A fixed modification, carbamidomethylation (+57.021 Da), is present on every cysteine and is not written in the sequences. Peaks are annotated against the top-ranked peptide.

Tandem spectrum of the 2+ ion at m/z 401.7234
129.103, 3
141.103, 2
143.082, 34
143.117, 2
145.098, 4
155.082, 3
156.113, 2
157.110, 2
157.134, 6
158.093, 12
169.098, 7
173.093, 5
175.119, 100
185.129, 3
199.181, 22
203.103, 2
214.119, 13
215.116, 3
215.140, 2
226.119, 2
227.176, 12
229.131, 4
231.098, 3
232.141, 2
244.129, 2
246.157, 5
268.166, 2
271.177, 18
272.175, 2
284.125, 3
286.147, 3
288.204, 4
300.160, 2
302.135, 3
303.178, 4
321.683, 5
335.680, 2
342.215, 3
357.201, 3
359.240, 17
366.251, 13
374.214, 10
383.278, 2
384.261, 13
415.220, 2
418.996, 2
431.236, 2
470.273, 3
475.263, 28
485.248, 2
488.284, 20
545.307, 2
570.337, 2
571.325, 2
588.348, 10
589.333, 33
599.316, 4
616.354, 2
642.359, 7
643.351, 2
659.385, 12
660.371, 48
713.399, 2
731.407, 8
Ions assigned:
m/z 143.082: b2+
m/z 145.098: internal AT-CO
m/z 155.082: internal AT-H2O
m/z 157.110: y1-H2O+
m/z 157.134: internal LA-CO
m/z 158.093: y1-NH3+
m/z 173.093: internal AT
m/z 175.119: y1+
m/z 185.129: internal LA
m/z 203.103: internal TE-CO
m/z 214.119: b3+
m/z 226.119: internal AAT-H2O
m/z 229.131: y2-NH3+
m/z 231.098: internal TE
m/z 244.129: internal AAT
m/z 246.157: y2+
m/z 284.125: internal ATE-H2O
m/z 302.135: internal ATE
m/z 321.683: y6-H2O++
m/z 342.215: y3-NH3+
m/z 357.201: y7-H2O++
m/z 359.240: y3+
m/z 415.220: internal ATEL
m/z 470.273: y4-H2O+
m/z 488.284: y4+
m/z 571.325: y5-H2O+
m/z 589.333: y5+
m/z 642.359: y6-H2O+
m/z 660.371: y6+
m/z 713.399: y7-H2O+
m/z 731.407: y7+
Suggested sequence: AAATELAR
Match confidence: secure
Lower-ranked matches: -
Mods: none; Molecular formula: C33H59N11O12; Calculated mass: 801.4345 Da; Backbone bonds with an ion: 7 of 7; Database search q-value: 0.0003; Neutral mass: 801.432 Da
Looks chimeric with: AAALTAAGR (2+), giving y2+ 232.141, y3+ 303.178, y4+ 374.214, y5+ 475.263, y6+ 588.348, y7+ 659.385

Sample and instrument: Species sampled: Moorella thermoacetica ATCC 39073. Conditions of this sample: strain: ATCC 39073. The peptides come from proteins digested with trypsin. Precursors were fragmented using HCD; instrument: Orbitrap Fusion Lumos.